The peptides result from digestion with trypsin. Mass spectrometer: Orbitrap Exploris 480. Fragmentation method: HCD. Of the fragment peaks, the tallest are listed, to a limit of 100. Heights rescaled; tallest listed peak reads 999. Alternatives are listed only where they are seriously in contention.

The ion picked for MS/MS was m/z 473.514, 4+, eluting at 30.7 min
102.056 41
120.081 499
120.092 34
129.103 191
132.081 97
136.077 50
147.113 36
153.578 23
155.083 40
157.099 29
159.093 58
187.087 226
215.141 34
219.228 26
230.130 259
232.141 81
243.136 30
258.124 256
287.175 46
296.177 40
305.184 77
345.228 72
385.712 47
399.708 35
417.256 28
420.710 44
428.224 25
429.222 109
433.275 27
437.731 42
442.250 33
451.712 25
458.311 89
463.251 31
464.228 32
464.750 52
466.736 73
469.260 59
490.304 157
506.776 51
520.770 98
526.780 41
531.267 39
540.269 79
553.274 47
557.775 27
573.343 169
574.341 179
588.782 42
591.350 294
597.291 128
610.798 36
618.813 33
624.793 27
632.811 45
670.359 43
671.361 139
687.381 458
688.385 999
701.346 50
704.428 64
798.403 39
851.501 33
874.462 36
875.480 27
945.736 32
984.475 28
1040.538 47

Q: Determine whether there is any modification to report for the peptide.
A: Negative.

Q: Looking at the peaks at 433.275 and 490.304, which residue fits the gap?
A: Subtraction gives 57.029, which matches the residue mass of glycine (G) (57.021).

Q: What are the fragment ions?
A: 147.113 y1 +K, 305.184 y3 +TG, 433.275 y4 +K, 490.304 y5 +G, 591.350 y6 +T, 296.177 y6++, 704.428 y7 +L, 851.501 y8 +F, 798.403 b7, 399.708 b7++, 1040.538 b9 +LE, 520.770 b9++, 129.103 y1-H2O, 287.175 y3-H2O, 573.343 y6-H2O, 417.256 y8-H2O++, 553.274 b5-H2O, 157.099 a2, 469.260 prec-NH3++++, 102.056 imm(E), 120.081 imm(F)

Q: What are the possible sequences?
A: PSEKEQVLEFLTGKTGK
Probability: 99%

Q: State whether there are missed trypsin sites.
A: Missed cleavages: 2; C-terminal to K4 and K14.

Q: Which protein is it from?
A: Dissimilatory sulfite reductase-asociated protein DsvD (C3Y92_18585, A0A4P6HPC2, Solidesulfovibrio carbinolicus), residues 2 to 18.

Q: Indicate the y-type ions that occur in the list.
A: y1, y3, y4, y5, y6, y7 and y8.

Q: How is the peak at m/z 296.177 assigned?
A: m/z 296.177 = y6++; the last 6 residues (TGKTGK), charge 2+.